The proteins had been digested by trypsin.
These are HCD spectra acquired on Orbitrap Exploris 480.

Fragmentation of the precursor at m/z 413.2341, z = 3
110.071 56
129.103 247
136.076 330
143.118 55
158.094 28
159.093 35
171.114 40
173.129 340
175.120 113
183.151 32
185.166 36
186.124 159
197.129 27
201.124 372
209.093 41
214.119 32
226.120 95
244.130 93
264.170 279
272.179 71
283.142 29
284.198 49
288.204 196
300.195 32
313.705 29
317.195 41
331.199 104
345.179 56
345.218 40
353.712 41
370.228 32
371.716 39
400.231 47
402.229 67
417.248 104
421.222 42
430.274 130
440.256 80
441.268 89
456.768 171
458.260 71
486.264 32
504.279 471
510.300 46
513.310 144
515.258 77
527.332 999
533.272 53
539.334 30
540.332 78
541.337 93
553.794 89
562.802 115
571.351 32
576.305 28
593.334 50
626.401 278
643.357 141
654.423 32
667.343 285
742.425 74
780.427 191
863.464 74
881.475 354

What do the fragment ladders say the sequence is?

At charge 3+, a precursor m/z of 413.2341 gives a neutral mass of 1236.680 Da.

y series, read from the C-terminus, beginning at water plus a proton (19.018):
y1 175.120: +156.102 = R
y2 288.204: +113.084 = L/I
y3 417.248: +129.044 = E
y4 504.279: +87.031 = S
y5 667.343: +163.064 = Y
y6 780.427: +113.084 = L/I
y7 881.475: +101.048 = T
Subtracting the last y ion from MH+: 356.21 = an unread stretch

b series, read from the N-terminus, beginning at a proton (1.007):
b(n) 458.260: +457.253 = an unread stretch
b(n) 571.351: +113.091 = L/I

Sequence with mass gaps: {356.21}TLYSELR. Read L as L or I.

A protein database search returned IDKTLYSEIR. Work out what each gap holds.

356.21: IDK, 356.206 by calculation
Calculated mass 1236.671 Da; observed 1236.680 Da.

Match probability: 0.99
Peak assignments: 175.120 y1; 288.204 y2; 417.248 y3; 504.279 y4; 667.343 y5; 780.427 y6; 881.475 y7; 562.802 y9^2; 458.260 b4; 571.351 b5; 158.094 y1-NH3; 486.264 y4-H2O; 244.130 y4-NH3^2; 863.464 y7-H2O; 553.794 y9-H2O^2; 440.256 b4-H2O; 201.124 a2; 345.179 int. DKT; 136.076 imm. Y
Probably co-isolated: NVLGLVKDQPR, 3+, precursor 413.58. Ions: 214.119 b2; 400.231 y3; 515.258 y4; 643.357 y5; 742.425 y6